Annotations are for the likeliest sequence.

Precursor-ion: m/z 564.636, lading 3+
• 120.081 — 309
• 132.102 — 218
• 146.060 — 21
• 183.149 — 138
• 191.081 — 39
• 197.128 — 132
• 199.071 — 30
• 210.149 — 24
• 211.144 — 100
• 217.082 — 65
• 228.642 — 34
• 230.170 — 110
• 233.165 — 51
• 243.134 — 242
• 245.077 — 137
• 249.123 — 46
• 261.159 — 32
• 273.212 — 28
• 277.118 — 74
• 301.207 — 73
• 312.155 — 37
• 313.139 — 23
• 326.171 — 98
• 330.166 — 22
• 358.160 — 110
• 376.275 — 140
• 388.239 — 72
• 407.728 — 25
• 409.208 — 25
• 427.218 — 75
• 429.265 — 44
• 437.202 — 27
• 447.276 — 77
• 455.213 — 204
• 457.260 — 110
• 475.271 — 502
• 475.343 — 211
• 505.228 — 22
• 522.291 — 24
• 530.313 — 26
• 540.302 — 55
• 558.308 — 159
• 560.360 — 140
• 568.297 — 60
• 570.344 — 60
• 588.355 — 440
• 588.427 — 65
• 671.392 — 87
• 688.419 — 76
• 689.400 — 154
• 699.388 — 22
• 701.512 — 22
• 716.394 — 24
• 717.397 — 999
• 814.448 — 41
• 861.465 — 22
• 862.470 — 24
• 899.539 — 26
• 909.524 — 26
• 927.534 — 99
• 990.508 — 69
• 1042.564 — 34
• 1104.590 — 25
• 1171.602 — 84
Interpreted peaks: [(120.081, "immonium F"), (132.102, "y1"), (183.149, "int(PL-CO)"), (211.144, "int(PL)"), (217.082, "int(DE-CO)"), (230.170, "intact tag"), (233.165, "int(LF-CO)"), (243.134, "y2-H2O"), (245.077, "int(DE)"), (249.123, "int(FE-CO)"), (261.159, "int(LF)"), (273.212, "a1"), (277.118, "int(FE)"), (301.207, "b1"), (312.155, "int(SLE-H2O)"), (326.171, "int(PLD)"), (330.166, "int(SLE)"), (358.160, "int(LDE)"), (388.239, "b2"), (427.218, "int(SLEP)"), (447.276, "a3"), (455.213, "int(EPLD)"), (457.260, "b3-H2O"), (475.271, "b3"), (505.228, "int(DELF)"), (560.360, "a4"), (568.297, "int(PLDEL)"), (570.344, "b4-H2O"), (588.355, "b4"), (689.400, "a5"), (699.388, "b5-H2O"), (717.397, "b5"), (814.448, "b6"), (899.539, "a7"), (909.524, "b7-H2O"), (927.534, "b7"), (1042.564, "b8"), (1171.602, "b9")]
First choice: (tmt)-ASSLEPLDELFEL
P(correct): 0.99
Mods: a TMT 6/10/11-plex tag on the N-terminus
Chemical formula: C74[13C]4H123N14[15N]O26
Monoisotopic mass: 1690.8868 Da
Bond coverage: 10 of 12
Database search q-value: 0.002
Source protein: Myofilin, isoform I (Mf, E1JIK9)
Location: 218-230
Taxon: Drosophila melanogaster
Precursor neutral mass: 1690.886 Da

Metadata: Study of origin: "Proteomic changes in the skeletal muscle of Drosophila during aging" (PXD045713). The biological material was derived from Drosophila melanogaster. Conditions of this sample: run type: fraction series; strain: w1118; material: thorax (skeletal muscle), male; mixed conditions: age 1 week and 8 weeks; fraction: 7. The digestion used trypsin. MS/MS on Orbitrap Fusion, fragmentation by HCD.